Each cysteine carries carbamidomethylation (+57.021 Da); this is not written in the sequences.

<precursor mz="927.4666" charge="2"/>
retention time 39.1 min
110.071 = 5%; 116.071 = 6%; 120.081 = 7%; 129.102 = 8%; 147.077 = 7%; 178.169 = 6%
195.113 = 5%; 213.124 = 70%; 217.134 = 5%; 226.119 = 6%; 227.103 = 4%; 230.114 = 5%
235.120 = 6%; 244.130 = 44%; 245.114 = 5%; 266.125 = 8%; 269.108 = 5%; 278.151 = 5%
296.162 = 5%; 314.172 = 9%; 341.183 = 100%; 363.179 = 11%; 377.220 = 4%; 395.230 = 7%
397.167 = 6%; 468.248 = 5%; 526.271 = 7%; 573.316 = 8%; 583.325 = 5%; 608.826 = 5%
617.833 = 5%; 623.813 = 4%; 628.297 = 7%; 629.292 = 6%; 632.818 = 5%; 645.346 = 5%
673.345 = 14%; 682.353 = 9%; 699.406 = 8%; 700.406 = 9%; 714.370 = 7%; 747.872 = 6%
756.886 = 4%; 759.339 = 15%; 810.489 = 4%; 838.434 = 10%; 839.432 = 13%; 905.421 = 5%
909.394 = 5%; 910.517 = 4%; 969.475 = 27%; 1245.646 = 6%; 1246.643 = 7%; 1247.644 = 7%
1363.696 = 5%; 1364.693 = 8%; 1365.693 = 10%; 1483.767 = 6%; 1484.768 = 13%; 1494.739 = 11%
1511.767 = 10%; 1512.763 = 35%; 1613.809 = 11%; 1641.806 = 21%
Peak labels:
ion	m/z
H immonium	110.071
y1	116.071
F immonium	120.081
y2-H2O	195.113
y2	213.124
b2	269.108
int. PPT-H2O	278.151
int. PPT	296.162
int. HQP	363.179
int. PPTV	395.230
b3	397.167
int. PPTVM	526.271
int. PHQPL	573.316
b11-H2O++	623.813
b11++	632.818
y6-H2O	673.345
b12++	682.353
b13++	747.872
b6	759.339
b8	969.475
b12	1363.696
b13	1494.739
a14	1613.809
b14	1641.806
Ranking: {"MHQPHQPLPPTVMFPP": "99%"}
Modifications: none
Chemical formula: C86H128N22O20S2
Precursor mass error: +3.8 ppm
Matched intensity: 39%
From protein: Beta-casein (CSN2, P02666)
Location: 159-174
Taxon: Bos taurus

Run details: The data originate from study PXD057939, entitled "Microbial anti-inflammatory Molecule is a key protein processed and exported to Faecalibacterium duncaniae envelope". The sample comes from Faecalibacterium duncaniae. The peptides were analyzed without enzymatic digestion. Data were collected with HCD fragmentation on Orbitrap Fusion Lumos.